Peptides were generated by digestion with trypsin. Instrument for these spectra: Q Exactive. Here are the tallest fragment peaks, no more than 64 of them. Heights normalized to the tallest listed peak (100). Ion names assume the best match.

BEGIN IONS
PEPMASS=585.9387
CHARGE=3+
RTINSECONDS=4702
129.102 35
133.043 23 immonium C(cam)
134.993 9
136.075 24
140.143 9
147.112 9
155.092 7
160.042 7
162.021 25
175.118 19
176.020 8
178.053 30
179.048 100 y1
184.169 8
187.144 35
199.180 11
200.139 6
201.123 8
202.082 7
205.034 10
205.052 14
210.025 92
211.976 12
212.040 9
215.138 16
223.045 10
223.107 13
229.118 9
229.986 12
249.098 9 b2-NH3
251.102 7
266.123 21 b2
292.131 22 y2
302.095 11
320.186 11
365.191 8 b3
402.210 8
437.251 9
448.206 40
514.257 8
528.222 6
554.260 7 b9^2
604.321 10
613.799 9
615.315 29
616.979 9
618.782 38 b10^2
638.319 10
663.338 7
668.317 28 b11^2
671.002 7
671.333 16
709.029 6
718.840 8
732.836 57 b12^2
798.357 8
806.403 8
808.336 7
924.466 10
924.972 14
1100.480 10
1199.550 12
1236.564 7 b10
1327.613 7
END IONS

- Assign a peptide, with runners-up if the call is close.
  {"HQVLNDRDEEVELC(cam)": 0.99}

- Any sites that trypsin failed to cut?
  Number missed: 1, directly after R7.

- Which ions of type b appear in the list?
  b2, b3, b9, b10, b11 and b12.

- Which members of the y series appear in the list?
  y1 and y2.